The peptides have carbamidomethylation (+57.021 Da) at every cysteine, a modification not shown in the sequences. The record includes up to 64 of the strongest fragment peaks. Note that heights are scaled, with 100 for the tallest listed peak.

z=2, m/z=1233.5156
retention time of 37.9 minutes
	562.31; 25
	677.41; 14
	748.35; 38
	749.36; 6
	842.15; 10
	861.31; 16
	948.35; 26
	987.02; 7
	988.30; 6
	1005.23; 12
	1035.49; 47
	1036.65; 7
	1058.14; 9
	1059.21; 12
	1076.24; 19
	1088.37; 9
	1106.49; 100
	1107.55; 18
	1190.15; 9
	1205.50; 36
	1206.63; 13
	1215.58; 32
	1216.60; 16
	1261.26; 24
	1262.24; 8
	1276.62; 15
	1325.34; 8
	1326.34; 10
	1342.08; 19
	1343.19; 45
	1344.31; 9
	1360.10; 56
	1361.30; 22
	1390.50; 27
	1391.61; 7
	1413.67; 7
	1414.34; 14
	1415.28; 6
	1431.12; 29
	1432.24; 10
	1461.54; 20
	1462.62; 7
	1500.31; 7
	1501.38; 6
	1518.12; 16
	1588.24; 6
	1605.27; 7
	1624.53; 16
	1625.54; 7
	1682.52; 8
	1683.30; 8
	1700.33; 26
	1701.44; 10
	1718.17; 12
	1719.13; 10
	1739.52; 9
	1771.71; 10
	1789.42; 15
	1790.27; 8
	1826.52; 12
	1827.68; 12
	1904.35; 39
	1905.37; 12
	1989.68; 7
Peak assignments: y5 (562.31), y7 (748.35), y8 (861.31), y9 (948.35), y10 (1035.49), y11 (1106.49), y12 (1205.50), y13 (1276.62), y14 (1390.50), y15 (1461.54), y16 (1624.53), y17 (1739.52), y18 (1826.52), y19 (1989.68), b7 (842.15), b8 (1005.23), b9 (1076.24), b10 (1190.15), b11 (1261.26), b12 (1360.10), b15 (1605.27), b17 (1789.42), b18 (1904.35), y11-H2O (1088.37), b8-NH3 (988.30), b9-H2O (1058.14), b9-NH3 (1059.21), b13-NH3 (1414.34), b14-H2O (1500.31), b17-H2O (1771.71), y7 isotope (749.36), y10 isotope (1036.65), y11 isotope (1107.55), y12 isotope (1206.63), b11 isotope (1262.24), b12 isotope (1361.30), y14 isotope (1391.61), b13-NH3 isotope (1415.28), y15 isotope (1462.62), y16 isotope (1625.54), b17 isotope (1790.27), y18 isotope (1827.68), b18 isotope (1905.37)
Suggested sequence: NSCDYSDYANAVASSIADGTNDR (99%)
Modifications: only the fixed ones
Theoretical neutral mass: 2465.0037 Da
Bonds covered: 15 of 22
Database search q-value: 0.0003
Protein match: Serine hydroxymethyltransferase (glyA, B2UM06)
Position in protein: 46-68
Species: Akkermansia muciniphila
Neutral mass: 2465.017 Da
Residues whose order the peaks leave open: N1-D4, G19-R23

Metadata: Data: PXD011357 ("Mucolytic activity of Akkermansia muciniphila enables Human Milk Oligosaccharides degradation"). This sample is of Akkermansia muciniphila ATCC BAA-835 origin. Experimental condition: strain: Muc T (ATCC BAA-835); material: cells; genotype: wild type; medium: basal medium with 0.5% purified mucin; time: 15 h. Digested with trypsin. Recorded with CID fragmentation (instrument: LTQ Orbitrap). Expect fragment mass errors of up to 0.5 m/z.